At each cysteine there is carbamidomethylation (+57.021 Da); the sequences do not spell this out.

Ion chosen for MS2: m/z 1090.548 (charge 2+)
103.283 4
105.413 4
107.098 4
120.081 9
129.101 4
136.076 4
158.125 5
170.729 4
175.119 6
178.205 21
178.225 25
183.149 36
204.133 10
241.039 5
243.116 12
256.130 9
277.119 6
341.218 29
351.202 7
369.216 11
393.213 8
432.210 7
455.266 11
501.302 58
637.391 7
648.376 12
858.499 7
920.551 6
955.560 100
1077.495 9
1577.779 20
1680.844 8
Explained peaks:
ion	m/z
y2 +GK	204.133
y5 +PTV	501.302
y6 +F	648.376
y8 +PL	858.499
y9 +P	955.560
y14	1577.779
b3 +GPT	256.130
b4 +I	369.216
y1-H2O	129.101
b4-H2O	351.202
a4	341.218
internal PPLF	455.266
F immonium	120.081
Proposed peptide: GPTIFSPFCSMPPLFPTVGK [good]
Modifications: only the fixed ones; Formula: C103H154N22O26S2; Theoretical neutral mass: 2179.0846 Da; Bond coverage: 8 of 19; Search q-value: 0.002; Neutral mass: 2179.081 Da; Order taken from the database: G1-T3, F5-S6, P7-M11, P13-L14, P16-V18, G19-K20

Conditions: Recorded for this sample: run type: standard; material: synthetic tryptic peptide pool. Spectra were acquired by HCD fragmentation; the instrument was Orbitrap Fusion ETD. Sample: chemically synthesised peptides.